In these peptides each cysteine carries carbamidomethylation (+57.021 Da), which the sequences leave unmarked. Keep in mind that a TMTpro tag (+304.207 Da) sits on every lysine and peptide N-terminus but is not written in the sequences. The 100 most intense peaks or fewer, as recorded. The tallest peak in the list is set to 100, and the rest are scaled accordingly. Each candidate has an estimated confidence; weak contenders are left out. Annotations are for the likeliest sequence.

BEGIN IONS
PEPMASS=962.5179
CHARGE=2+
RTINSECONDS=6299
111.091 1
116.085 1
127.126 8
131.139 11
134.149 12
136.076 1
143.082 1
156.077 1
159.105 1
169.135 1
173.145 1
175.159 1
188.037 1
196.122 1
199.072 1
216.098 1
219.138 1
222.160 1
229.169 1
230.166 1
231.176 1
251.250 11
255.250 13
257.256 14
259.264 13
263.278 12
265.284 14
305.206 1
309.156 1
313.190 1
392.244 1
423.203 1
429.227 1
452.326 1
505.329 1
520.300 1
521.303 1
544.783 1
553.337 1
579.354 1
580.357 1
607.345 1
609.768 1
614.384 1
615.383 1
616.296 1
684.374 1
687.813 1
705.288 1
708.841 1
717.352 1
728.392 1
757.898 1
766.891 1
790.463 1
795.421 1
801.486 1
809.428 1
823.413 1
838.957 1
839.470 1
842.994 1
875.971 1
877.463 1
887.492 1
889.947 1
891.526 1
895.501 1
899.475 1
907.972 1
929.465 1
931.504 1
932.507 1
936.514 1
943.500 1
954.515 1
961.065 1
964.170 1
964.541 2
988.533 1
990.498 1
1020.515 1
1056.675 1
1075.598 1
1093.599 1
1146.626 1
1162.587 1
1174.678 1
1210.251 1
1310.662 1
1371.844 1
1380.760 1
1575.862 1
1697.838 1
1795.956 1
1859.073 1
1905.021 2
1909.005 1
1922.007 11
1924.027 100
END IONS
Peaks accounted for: 127.126 (reporter ion) | 131.139 (reporter ion) | 134.149 (reporter ion) | 136.076 (Imm-Y) | 392.244 (b1) | 520.300 (b2) | 521.303 (b2+i) | 607.345 (b3) | 614.384 (y2) | 615.383 (y2+i) | 757.898 (y10-H2O^2) | 766.891 (y10^2) | 795.421 (a5) | 823.413 (b5) | 887.492 (y4) | 936.514 (b6) | 988.533 (y5) | 1020.515 (b7-NH3) | 1310.662 (b9) | 1924.027 (prec)
ID: SQSSELTSWYK (0.60)
Observed mass: 1923.021 Da

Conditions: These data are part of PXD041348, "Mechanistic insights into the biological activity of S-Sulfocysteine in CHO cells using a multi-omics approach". Sample species: Cricetulus griseus. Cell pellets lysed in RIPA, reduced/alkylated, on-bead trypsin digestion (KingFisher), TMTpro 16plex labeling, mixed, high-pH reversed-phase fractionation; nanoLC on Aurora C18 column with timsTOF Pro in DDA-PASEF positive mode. Sample details: run type: fraction series; strain: CHO-K1 GS; material: cells; extract: tryptic peptides, high pH reversed-phase fraction; fraction: fraction 3. Digest: trypsin. The spectra were recorded on timsTOF Pro.